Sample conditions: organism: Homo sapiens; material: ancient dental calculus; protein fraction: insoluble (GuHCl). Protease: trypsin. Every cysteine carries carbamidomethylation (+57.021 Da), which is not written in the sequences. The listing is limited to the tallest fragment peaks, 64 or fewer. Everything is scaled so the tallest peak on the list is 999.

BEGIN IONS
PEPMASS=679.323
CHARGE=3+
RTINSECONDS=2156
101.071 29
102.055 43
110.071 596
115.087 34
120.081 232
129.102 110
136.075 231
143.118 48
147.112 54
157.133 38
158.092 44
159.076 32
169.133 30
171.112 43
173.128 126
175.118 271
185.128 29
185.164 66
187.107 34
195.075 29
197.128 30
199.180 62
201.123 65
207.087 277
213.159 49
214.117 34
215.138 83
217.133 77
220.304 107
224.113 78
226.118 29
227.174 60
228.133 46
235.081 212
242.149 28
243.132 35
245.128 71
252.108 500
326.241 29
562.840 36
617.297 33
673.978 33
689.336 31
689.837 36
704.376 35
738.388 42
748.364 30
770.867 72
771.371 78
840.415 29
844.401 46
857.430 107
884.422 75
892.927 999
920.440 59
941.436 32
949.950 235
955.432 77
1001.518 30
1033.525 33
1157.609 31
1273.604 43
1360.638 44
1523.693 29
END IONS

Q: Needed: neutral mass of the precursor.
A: M = (m/z − 1.00728) × 3 = 2034.947 Da.

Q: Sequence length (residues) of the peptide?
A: Length: 15 residues.

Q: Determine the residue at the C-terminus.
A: Arginine, symbol R.

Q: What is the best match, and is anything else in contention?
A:
  HNPFYSNYRPQFYFR (prob. 99%)

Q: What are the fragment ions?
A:
- y1 +R, 175.118
- y6, 857.430
- y10++, 689.336
- y11++ +Y, 770.867
- y12++ +F, 844.401
- y13++ +P, 892.927
- y14++ +N, 949.950
- b2 +HN, 252.108
- y1-NH3, 158.092
- y9-NH3, 1273.604
- y10-NH3, 1360.638
- y11-NH3, 1523.693
- y13-NH3++, 884.422
- y14-NH3++, 941.436
- b2-NH3, 235.081
- a2, 224.113
- internal PF-CO, 217.133
- internal PQ, 226.118
- internal PF, 245.128
- imm. Q, 101.071
- imm. H, 110.071
- imm. F, 120.081
- imm. Y, 136.075
- y10++ 13C, 689.837
- y11++ 13C, 771.371

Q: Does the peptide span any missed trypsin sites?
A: None.